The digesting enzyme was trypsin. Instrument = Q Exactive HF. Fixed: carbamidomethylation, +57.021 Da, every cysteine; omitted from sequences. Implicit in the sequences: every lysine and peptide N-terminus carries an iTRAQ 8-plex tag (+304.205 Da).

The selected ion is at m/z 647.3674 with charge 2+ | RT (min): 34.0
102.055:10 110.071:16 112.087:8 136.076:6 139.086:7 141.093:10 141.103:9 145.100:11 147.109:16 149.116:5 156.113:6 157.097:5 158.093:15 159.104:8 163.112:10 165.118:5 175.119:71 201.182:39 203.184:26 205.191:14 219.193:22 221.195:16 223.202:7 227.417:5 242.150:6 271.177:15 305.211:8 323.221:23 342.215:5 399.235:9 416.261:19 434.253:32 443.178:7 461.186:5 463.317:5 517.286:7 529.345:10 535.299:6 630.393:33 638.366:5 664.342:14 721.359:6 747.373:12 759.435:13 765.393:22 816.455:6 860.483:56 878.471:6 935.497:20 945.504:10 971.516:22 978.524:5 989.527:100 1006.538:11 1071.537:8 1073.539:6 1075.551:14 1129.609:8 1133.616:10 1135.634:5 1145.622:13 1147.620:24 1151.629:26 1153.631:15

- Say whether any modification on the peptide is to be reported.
  No, none to report.

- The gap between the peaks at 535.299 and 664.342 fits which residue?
  The two peaks differ by 129.043; this matches glutamate (E), residue mass 129.043.

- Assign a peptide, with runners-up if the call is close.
  ETETLGALR
Probability correct: 0.99

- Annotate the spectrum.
  175.12 y1
860.48 y8
630.39 y6
434.25 b1
765.39 b4
935.50 b6
416.26 y4
158.09 y1-NH3
271.18 y2-NH3
664.34 b3
759.44 y7
747.37 b4-H2O
1006.54 b7
102.06 Imm-E
529.35 y5
399.24 y4-NH3
305.21 whole tag
112.09 Imm-R-NH3
517.29 b2-H2O
878.47 b5
535.30 b2
242.15 LGA internal
638.37 precursor-H2O^2+
342.22 y3-NH3

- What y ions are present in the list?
  y1, y4, y5, y6, y7 and y8.

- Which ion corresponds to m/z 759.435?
  The signal at m/z 759.435 is annotated y7: the last 7 residues (ETLGALR), charge 1+.

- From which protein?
  Rab-GAP TBC domain-containing protein (A0A8C2R763), residues 482 to 490; the same sequence is also encoded elsewhere (other genes: 3).